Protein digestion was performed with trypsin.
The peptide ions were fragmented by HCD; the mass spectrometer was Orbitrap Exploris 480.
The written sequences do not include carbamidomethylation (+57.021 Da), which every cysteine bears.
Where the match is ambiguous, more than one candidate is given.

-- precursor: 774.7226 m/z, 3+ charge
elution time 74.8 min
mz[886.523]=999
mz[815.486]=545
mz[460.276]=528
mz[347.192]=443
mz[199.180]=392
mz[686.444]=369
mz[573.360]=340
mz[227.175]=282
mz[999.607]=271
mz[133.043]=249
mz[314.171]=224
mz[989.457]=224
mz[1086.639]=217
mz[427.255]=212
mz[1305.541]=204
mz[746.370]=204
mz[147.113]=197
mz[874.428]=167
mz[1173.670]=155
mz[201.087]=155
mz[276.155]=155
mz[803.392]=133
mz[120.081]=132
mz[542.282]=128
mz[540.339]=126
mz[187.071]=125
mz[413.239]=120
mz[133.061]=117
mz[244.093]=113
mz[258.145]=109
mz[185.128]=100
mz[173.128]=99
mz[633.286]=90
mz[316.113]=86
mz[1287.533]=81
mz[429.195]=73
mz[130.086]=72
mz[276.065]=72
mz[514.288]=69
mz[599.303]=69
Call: ILGEEGFGADCSSLAELILAEK, confident
PTMs: only the fixed ones
Chemical formula: C101H164N24O36S
Calculated monoisotopic mass: 2321.1461 Da
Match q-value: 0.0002
Measured neutral mass: 2321.146 Da
Assigned peaks: imm F = 120.08, y1-NH3 = 130.09, imm C(cam) = 133.04, y1 = 147.11, internal LA = 185.13, internal GE = 187.07, a2 = 199.18, internal AE = 201.09, b2 = 227.18, internal GAD = 244.09, y2-H2O = 258.15, internal DC = 276.07, y2 = 276.16, internal LAE = 314.17, internal GEE = 316.11, y3 = 347.19, b4 = 413.24, internal LAEL = 427.26, internal LGEE = 429.20, y4 = 460.28, a5 = 514.29, b5 = 542.28, y5 = 573.36, b6 = 599.30, y6 = 686.44, b7 = 746.37, b8 = 803.39, y7 = 815.49, b9 = 874.43, y8 = 886.52, b10 = 989.46, y9 = 999.61, y10 = 1086.64, y11 = 1173.67, b13-H2O = 1305.54